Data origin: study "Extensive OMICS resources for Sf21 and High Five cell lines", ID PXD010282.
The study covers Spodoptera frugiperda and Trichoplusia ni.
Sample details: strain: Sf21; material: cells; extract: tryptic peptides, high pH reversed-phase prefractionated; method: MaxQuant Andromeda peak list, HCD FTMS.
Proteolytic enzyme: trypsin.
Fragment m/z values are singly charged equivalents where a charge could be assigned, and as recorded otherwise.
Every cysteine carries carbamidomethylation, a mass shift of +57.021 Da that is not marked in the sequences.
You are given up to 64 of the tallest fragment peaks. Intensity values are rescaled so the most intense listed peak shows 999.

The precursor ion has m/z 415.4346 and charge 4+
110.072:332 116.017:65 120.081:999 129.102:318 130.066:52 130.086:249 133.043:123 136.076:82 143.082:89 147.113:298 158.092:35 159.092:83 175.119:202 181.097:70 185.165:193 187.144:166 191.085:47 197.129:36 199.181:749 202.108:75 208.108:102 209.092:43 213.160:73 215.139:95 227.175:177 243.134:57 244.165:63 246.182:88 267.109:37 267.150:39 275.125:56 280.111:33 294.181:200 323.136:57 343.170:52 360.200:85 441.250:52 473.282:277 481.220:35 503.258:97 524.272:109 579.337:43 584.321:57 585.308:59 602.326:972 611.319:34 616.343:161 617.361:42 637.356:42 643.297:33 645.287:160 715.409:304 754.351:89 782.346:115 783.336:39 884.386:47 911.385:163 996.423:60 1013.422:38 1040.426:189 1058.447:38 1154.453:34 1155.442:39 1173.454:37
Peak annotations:
147.113,y1
294.181,y2
441.250,y3
996.423,y7
1058.447,b8
129.102,y1-H2O
130.086,y1-NH3
208.108,b2-H2O
209.092,b2-NH3
323.136,b3-NH3
645.287,b5-H2O
782.346,b6-H2O
783.336,b6-NH3
911.385,b7-H2O
1040.426,b8-H2O
110.072,H immonium
120.081,F immonium
133.043,C(cam) immonium
159.092,W immonium
Candidate: QPNWHHEECFFK (probable, 90%)
Modifications: only the fixed ones | Molecular formula: C76H99N21O20S | Explained intensity: 41% | Backbone bonds with an ion: 5 of 11 | Observed mass: 1657.709 Da